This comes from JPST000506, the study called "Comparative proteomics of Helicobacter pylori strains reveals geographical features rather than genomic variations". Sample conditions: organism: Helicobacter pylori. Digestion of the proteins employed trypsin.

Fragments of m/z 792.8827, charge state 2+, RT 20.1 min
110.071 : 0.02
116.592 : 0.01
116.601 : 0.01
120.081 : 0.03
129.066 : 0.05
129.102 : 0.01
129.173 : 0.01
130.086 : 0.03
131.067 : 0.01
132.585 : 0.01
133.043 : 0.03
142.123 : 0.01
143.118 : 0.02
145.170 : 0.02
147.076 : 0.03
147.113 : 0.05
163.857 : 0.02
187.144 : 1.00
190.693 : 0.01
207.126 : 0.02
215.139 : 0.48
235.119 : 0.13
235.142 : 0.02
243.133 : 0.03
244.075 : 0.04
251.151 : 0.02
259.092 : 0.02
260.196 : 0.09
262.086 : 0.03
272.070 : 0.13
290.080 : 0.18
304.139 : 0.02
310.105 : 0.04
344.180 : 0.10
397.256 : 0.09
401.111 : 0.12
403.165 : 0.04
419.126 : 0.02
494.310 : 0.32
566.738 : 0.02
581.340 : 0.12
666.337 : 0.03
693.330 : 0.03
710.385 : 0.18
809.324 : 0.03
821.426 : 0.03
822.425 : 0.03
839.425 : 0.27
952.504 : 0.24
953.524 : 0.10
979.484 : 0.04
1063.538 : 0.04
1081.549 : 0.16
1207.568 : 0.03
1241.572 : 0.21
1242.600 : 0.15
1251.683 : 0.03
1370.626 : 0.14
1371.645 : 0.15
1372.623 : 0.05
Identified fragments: 147.113: y(1), 260.196: y(2), 397.256: y(3), 494.310: y(4), 581.340: y(5), 710.385: y(6), 839.425: y(7), 952.504: y(8), 1081.549: y(9), 1241.572: y(10), 1370.626: y(11), 215.139: b(2), 344.180: b(3), 129.102: y(1)-H2O, 130.086: y(1)-NH3, 1063.538: y(9)-H2O, 187.144: a(2), 207.126: PH-CO internal, 235.119: PH internal, 243.133: LE internal, 251.151: HL internal, 259.092: EE internal, 262.086: EC(+57.02)-CO internal, 272.070: EC(+57.02)-H2O internal, 290.080: EC(+57.02) internal, 403.165: LEC(+57.02) internal, 110.071: immonium H, 133.043: immonium C(cam)
Best candidate: TLEC(+57.02)ELEESPHLK
How sure: 0.99
Modified residues: carbamidomethylation on C4
Calculated mass: 1583.7501 Da
Error: +0.5 ppm
Intensity explained: 77%
Cleavages seen: 11 of 12
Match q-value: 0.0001
Precursor neutral mass: 1583.751 Da